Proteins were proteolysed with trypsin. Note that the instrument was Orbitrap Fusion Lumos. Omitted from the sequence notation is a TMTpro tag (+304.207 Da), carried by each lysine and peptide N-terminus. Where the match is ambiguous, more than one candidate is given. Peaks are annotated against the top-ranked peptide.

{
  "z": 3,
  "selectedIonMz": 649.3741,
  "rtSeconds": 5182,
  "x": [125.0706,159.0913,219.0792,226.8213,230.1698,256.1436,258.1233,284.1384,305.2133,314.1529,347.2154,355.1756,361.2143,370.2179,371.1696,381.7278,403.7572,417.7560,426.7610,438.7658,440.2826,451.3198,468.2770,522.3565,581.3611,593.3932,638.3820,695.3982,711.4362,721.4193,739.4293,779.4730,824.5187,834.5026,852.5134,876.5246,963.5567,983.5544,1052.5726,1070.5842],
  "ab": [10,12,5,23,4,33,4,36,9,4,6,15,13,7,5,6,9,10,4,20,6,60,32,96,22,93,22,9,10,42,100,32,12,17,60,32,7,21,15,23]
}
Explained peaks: 739.4293 is b4, 522.3565 is y2, 593.3932 is y3, 451.3198 is y1, 852.5134 is b5, 721.4193 is b4-H2O, 284.1384 is PW internal, 256.1436 is PW-CO internal, 876.5246 is y5, 779.4730 is y4, 468.2770 is b1, 1070.5842 is b7, 581.3611 is b2, 638.3820 is b3, 983.5544 is b6, 438.7658 is y5^2+, 834.5026 is b5-H2O, 1052.5726 is b7-H2O, 355.1756 is PWA internal, 824.5187 is a5, 159.0913 is imm(W), 711.4362 is a4, 305.2133 is intact tag, 963.5567 is y6, 440.2826 is a1, 381.7278 is y4-NH3^2+, 371.1696 is SPW internal, 219.0792 is MS internal, 258.1233 is WA internal
Match: YLGTIMSPWAAK (99%)
Theoretical neutral mass: 1945.0992 Da | Share of listed intensity explained: 90% | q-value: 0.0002 | Precursor neutral mass: 1945.100 Da